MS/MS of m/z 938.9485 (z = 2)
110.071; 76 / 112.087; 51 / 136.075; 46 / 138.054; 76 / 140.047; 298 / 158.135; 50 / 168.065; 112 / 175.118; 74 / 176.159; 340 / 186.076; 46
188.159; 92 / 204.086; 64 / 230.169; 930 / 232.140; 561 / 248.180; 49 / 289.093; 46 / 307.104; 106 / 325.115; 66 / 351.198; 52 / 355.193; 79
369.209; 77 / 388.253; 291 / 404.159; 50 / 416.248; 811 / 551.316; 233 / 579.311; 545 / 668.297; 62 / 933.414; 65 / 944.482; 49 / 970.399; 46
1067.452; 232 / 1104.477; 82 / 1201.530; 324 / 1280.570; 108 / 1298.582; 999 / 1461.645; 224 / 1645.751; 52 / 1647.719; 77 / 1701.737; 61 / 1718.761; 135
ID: (tmt)-WYPPGNHQTGYDGR (confidence 0.99)
Modified residues: a TMT 6/10/11-plex tag on the N-terminus | Calculated mass: 1875.8855 Da | Precursor mass error: -1.6 ppm | Explained intensity: 72% | Bonds covered: 8 of 13 | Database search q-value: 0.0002 | Taxon: Nematostella vectensis | Residues the ladder does not order: G5-N6, H7-Q8, T9-D12
Peak annotations:
m/z 110.071: immonium H
m/z 112.087: immonium R-NH3
m/z 136.075: immonium Y
m/z 175.118: y1
m/z 230.169: intact tag
m/z 232.140: y2
m/z 388.253: a1
m/z 416.248: b1
m/z 551.316: a2
m/z 579.311: b2
m/z 668.297: y6
m/z 933.414: y8
m/z 944.482: b6
m/z 1104.477: y10
m/z 1201.530: y11
m/z 1280.570: y12-H2O
m/z 1298.582: y12
m/z 1461.645: y13
m/z 1645.751: b12

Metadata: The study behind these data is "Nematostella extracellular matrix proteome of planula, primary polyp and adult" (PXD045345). Species sampled: Nematostella vectensis. Sample details: material: decellularized mesoglea (extracellular matrix). Digestion was done with trypsin. Instrument used: Q Exactive.